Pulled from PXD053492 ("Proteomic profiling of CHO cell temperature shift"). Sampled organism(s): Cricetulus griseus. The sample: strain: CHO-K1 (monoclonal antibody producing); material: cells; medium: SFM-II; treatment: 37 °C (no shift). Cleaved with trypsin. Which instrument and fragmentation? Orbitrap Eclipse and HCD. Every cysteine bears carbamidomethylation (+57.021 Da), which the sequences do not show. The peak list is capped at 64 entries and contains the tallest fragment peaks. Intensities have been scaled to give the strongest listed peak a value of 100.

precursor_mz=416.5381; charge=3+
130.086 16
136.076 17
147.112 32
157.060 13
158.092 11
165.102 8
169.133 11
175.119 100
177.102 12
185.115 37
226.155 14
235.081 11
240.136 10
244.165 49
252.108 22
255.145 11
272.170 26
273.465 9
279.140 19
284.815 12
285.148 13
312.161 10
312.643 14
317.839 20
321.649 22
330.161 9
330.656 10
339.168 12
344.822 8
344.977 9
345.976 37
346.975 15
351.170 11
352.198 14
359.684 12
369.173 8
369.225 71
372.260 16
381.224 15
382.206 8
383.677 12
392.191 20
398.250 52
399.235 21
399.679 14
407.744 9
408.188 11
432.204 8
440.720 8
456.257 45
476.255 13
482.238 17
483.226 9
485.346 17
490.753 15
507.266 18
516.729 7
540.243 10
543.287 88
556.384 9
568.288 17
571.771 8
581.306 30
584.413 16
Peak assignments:
175.119 y1
272.170 y2
369.225 y3
185.115 y3 2+
456.257 y4
543.287 y5
158.092 y1-NH3
255.145 y2-NH3
352.198 y3-NH3
240.136 b2-H2O
369.173 b3-H2O
483.226 b4-H2O
540.243 b5-H2O
Ranking:
- EKENGFSSPPR [0.99]
PTMs: none; Monoisotopic mass: 1246.5942 Da; Order taken from the database: E1-F6